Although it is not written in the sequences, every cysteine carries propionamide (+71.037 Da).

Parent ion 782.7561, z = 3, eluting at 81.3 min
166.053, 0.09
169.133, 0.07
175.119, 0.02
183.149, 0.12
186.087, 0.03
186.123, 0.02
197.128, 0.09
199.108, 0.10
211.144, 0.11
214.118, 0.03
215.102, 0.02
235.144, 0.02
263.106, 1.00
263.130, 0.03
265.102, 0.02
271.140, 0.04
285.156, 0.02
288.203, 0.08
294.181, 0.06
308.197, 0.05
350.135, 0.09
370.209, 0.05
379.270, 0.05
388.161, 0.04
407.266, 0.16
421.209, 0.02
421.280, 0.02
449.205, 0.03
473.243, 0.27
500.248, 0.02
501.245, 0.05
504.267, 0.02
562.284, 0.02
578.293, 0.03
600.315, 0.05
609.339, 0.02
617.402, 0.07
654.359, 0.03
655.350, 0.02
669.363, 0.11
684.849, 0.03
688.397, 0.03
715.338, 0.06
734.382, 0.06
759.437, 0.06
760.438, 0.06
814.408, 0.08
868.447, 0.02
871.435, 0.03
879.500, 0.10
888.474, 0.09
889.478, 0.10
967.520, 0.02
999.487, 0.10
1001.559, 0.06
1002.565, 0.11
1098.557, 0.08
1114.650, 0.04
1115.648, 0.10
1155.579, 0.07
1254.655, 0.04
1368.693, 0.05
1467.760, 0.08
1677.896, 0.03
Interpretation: YSHLVDVGQVGVNVPIPVPLPM(+15.99) [99%]
Molecular formula: C108H172N26O30S | Calculated monoisotopic mass: 2345.2453 Da | Share of listed intensity explained: 75% | Bond coverage: 16 of 21 | Source protein: Methylmalonate-semialdehyde/malonate-semialdehyde dehydrogenase [acylating], mitochondrial (ALDH6A1, Q07536) | Residues: 462-483 | Peptide ends: one end was not made by the enzyme | Order taken from the database: Y1-H3, P15-I16, P17-V18, P19-L20
Ions assigned: {"y(2)": 263.106, "y(4)": 473.243, "int. VPIP": 407.266, "int. PI-CO": 183.149, "y(6)": 669.363, "int. PI": 211.144, "b(9)": 999.487, "y(8)": 879.500, "y(2)-CH4SO": 199.108, "y(1)": 166.053, "int. VP": 197.128, "b(7)": 814.408, "b(14)": 1467.760, "b(10)": 1098.557, "b(11)": 1155.579, "int. VP-CO": 169.133, "int. PIPVPL": 617.402, "int. PVP": 294.181, "b(14)++": 734.382, "b(6)": 715.338, "b(13)": 1368.693, "int. VGVN": 370.209, "int. PIP": 308.197, "b(5)": 600.315, "b(4)": 501.245, "int. GVN": 271.140, "b(12)": 1254.655, "b(3)": 388.161, "b(11)++": 578.293, "b(16)": 1677.896, "b(8)": 871.435, "int. VN": 214.118, "int. GQ": 186.087, "b(13)++": 684.849, "b(9)++": 500.248, "int. VN-CO": 186.123, "int. VGQ": 285.156, "int. VD": 215.102}

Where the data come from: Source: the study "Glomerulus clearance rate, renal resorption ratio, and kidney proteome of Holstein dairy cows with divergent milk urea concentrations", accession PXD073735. Source species: Bos taurus. Experimental condition: strain: German Holstein; material: kidney cortex and medulla; medium: total mixed ration, 15% crude protein. Proteolytic enzyme: trypsin. Measured on Q Exactive HF.